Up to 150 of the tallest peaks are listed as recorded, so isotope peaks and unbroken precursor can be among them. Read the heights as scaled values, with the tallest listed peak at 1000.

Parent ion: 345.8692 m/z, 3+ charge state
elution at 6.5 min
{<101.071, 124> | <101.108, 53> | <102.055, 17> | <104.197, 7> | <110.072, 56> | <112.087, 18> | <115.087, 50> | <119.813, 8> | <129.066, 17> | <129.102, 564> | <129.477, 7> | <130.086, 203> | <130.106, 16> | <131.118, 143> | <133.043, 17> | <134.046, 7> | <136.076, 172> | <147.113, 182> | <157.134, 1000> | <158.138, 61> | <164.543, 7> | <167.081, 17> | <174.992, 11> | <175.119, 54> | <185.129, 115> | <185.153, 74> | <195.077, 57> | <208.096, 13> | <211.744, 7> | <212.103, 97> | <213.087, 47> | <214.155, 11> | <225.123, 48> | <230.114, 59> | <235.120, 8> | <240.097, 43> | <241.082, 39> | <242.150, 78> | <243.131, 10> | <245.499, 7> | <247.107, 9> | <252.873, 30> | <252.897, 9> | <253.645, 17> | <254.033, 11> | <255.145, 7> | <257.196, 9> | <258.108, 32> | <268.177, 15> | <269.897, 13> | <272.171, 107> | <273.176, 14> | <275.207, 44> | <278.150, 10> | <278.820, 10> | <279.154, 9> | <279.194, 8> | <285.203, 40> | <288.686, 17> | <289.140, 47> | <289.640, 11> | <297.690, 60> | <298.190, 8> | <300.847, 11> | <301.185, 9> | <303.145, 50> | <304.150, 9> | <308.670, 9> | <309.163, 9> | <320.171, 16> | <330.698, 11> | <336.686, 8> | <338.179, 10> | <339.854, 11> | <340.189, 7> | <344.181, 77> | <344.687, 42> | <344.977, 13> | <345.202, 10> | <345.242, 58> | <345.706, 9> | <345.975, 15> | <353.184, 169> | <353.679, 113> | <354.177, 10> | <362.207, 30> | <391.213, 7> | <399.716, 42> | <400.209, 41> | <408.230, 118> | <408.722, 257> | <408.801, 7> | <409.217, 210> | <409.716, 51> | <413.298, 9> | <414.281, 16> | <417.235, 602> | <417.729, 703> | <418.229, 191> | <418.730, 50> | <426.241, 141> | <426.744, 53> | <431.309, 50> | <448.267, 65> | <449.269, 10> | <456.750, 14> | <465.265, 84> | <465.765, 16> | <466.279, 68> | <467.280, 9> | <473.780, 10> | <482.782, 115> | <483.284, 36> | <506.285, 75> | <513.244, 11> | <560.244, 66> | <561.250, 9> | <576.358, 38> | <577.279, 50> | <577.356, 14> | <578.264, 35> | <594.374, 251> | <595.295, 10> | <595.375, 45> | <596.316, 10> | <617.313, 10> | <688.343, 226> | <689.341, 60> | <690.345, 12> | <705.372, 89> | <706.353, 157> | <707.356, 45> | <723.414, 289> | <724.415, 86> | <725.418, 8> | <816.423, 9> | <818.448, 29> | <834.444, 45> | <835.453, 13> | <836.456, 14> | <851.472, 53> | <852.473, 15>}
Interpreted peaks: y_1 +K = 147.113, y_2 +K = 275.207, y_3 +R = 431.309, y_4 +Y = 594.374, y_4²⁺ = 297.690, y_5 +E = 723.414, y_5²⁺ = 362.207, y_6 +Q = 851.472, y_6²⁺ = 426.241, y_7²⁺ +L = 482.782, b_2 +AL = 185.129, y_1-H2O = 129.102, y_1-NH3 = 130.086, y_2-H2O = 257.196, y_3-H2O = 413.298, y_3-NH3 = 414.281, y_4-H2O = 576.358, y_6-NH3 = 834.444, y_6-H2O²⁺ = 417.235, y_6-NH3²⁺ = 417.729, y_7-H2O²⁺ = 473.780, a_2 = 157.134, internal LQ-CO = 214.155, internal QE-CO = 230.114, internal QE-H2O = 240.097, internal LQ = 242.150, internal QE = 258.108, internal RK = 285.203, internal YR = 320.171, internal YRK = 448.267, immonium Q = 101.071, immonium K = 101.108, immonium E = 102.055, immonium R-NH3 = 112.087, immonium Y = 136.076, y_1-H2O 13C = 130.106, a_2 13C = 158.138, y_4²⁺ 13C = 298.190, y_6-NH3²⁺ 13C = 418.229, y_6-NH3²⁺ 13C2 = 418.730, y_6²⁺ 13C = 426.744, internal YRK 13C = 449.269, y_7²⁺ 13C = 483.284, y_4-H2O 13C = 577.356, y_4 13C = 595.375, y_5 13C = 724.415, y_5 13C2 = 725.418, y_6-NH3 13C = 835.453, y_6 13C = 852.473
Sequences that fit: {"ALQEYRKK": 0.99}
Molecular formula: C46H78N14O13
Calculated mass: 1034.5873 Da
Mass error: -1.5 ppm
Matched intensity: 62%
Bond coverage: 7 of 7
Source protein: Clusterin (CLU, P10909)
Organism: Homo sapiens

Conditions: Sampled organism(s): Homo sapiens. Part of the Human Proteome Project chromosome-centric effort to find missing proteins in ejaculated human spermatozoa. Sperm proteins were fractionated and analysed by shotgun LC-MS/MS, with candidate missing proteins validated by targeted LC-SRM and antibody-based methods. The sample: material: ejaculated spermatozoa. Proteolytic enzyme: trypsin. Fragmentation: HCD.